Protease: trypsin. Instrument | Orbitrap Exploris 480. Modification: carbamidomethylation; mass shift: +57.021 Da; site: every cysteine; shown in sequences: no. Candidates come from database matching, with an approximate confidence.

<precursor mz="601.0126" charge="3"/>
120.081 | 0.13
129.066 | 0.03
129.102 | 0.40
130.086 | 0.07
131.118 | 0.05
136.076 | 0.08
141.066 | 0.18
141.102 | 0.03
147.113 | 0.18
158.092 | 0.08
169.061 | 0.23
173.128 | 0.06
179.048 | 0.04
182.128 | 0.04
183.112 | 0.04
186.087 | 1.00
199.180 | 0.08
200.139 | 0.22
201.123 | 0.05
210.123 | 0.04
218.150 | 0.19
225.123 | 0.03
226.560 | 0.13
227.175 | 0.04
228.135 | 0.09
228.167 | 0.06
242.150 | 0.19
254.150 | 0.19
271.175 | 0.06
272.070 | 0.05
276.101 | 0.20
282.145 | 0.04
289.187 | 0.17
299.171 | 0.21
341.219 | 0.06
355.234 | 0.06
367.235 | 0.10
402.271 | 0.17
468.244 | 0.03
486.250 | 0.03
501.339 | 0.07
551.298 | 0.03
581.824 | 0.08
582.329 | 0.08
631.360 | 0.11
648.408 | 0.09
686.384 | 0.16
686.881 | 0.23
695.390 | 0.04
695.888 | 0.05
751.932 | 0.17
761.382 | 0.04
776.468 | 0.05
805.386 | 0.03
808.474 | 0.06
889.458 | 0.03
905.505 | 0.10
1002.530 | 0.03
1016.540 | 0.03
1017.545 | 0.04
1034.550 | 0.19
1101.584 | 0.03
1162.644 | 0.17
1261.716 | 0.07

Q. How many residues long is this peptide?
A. It has 16 residues.

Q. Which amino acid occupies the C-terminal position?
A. The residue is lysine (K).

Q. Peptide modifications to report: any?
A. No, none.

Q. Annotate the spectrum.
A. {"y1+": 147.113, "y2+": 218.150, "y3+": 289.187, "y4+": 402.271, "y5+": 501.339, "y6+": 648.408, "y7+": 776.468, "y8+": 905.505, "y9+": 1034.550, "y10+": 1162.644, "y10++": 581.824, "y11+": 1261.716, "y11++": 631.360, "y12++": 695.390, "y13++": 751.932, "y14++": 808.474, "b2+": 186.087, "b3+": 299.171, "y1-H2O+": 129.102, "y1-NH3+": 130.086, "y2-H2O+": 200.139, "y2-NH3+": 201.123, "y9-H2O+": 1016.540, "y12-H2O++": 686.384, "y12-NH3++": 686.881, "b2-NH3+": 169.061, "b3-NH3+": 282.145, "a2+": 158.092, "a3+": 271.175, "int. IL-CO": 199.180, "int. IL": 227.175, "int. NI": 228.135, "int. LQ": 242.150, "int. NIL": 341.219, "int. ILQ": 355.234, "imm F": 120.081, "y10++ M+1": 582.329, "y12++ M+1": 695.888, "y9-H2O+ M+1": 1017.545}

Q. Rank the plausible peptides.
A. {"ANILQVKEEQFVLAAK": "near certain"}